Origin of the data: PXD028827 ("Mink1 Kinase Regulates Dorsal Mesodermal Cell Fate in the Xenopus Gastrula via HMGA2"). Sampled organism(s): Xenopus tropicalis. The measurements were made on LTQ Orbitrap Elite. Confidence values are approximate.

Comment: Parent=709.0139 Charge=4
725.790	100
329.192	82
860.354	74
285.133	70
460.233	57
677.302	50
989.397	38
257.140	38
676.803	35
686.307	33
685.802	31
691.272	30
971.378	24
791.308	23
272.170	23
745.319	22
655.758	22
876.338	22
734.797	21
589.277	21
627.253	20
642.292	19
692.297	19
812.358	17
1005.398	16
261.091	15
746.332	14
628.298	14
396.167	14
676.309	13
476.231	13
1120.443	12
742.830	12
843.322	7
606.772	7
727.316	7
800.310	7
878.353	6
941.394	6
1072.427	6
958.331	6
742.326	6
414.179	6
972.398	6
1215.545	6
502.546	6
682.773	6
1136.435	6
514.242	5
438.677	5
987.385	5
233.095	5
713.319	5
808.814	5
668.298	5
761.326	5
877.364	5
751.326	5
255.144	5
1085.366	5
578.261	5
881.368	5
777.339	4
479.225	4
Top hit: HFESTGRAS[+79.9663]AEGASMM[+15.9949]EDS[+79.9663]SEMGPR (90%)
Mods: phosphorylation on S9, oxidation on M16 and phosphorylation on S19 | Explained intensity: 71% | Cleavages seen: 14 of 24 | Observed mass: 2832.026 Da
Assignments: 233.10 -> int. EM-CO | 255.14 -> y2-NH3 | 257.14 -> a2 | 261.09 -> int. EM | 272.17 -> y2 | 285.13 -> b2 | 329.19 -> y3 | 396.17 -> b3-H2O | 414.18 -> b3 | 460.23 -> y4 | 578.26 -> b11-H3PO4++ | 589.28 -> y5 | 606.77 -> b12-H3PO4++ | 627.25 -> b11++ | 642.29 -> b13-H3PO4++ | 655.76 -> b12++ | 676.31 -> y6 | 682.77 -> b13-NH3++ | 685.80 -> b14-H3PO4++ | 686.31 -> b14-H3PO4++ isotope | 691.27 -> b13++ | 725.79 -> b14-H2O++ | 734.80 -> b14++ | 745.32 -> y7-H3PO4 | 746.33 -> y7-H3PO4 isotope | 751.33 -> b15-H3PO4++ | 791.31 -> b15-H2O++ | 800.31 -> b15++ | 843.32 -> y7 | 860.35 -> y8-H3PO4 | 958.33 -> y8 | 989.40 -> y9-H3PO4 | 1136.44 -> y10-H3PO4